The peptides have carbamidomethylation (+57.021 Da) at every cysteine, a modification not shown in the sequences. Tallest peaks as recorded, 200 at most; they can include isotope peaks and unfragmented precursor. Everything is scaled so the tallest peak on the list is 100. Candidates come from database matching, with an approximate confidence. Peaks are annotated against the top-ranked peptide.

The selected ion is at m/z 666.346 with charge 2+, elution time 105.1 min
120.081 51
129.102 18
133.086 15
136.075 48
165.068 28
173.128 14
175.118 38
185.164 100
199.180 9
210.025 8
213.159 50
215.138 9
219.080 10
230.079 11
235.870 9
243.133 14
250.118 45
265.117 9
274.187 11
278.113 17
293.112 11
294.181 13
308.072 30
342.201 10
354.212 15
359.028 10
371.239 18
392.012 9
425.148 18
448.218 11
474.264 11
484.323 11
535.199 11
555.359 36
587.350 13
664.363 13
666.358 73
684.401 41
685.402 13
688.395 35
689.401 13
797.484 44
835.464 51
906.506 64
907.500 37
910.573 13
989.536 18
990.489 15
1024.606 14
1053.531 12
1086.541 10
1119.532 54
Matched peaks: 175.118 y1, 274.187 y2, 308.072 b2, 354.212 y3-NH3, 371.239 y3, 484.323 y4, 535.199 b4, 555.359 y5, 684.401 y6, 685.402 y6 13C, 797.484 y7, 910.573 y8, 1024.606 y9
Match: M(ox)CNLLEALPVR
Reliability: almost certain
Modified residues: oxidation on M1
Monoisotopic mass: 1330.6737 Da
Neutral mass: 1330.677 Da
Residues whose order the peaks leave open: M1-C2

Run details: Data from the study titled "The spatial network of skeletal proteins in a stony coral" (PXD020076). The sample under study is from Stylophora pistillata. Sample details: material: skeleton (cleaned skeletal powder); treatment: BS3 cross-linking; extract: EDTA-soluble skeletal organic matrix. The proteins were cleaved with trypsin. The mass spectrometer was Q Exactive HF.